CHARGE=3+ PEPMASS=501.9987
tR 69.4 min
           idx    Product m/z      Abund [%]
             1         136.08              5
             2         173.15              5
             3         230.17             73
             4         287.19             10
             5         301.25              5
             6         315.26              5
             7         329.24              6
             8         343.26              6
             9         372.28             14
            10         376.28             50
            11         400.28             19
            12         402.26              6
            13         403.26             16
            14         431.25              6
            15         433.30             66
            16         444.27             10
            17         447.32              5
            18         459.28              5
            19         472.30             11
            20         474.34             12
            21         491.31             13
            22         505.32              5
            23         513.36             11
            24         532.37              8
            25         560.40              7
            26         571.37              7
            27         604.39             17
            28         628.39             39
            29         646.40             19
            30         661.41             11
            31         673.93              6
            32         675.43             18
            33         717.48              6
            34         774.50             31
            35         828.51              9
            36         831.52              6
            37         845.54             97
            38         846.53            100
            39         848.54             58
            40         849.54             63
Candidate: [TMT6plex]-AK[TMT6plex]IEEVK[TMT6plex] - uncertain
Ion assignments: 230.17: whole tag | 376.28: y_1 | 604.39: y_3 | 828.51: y_5-H2O

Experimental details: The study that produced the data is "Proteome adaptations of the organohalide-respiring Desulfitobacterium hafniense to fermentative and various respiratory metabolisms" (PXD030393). Species sampled: Desulfitobacterium hafniense DCB-2. Proteins were subjected to digestion with trypsin. Recorded with HCD fragmentation (instrument: Orbitrap Fusion Lumos).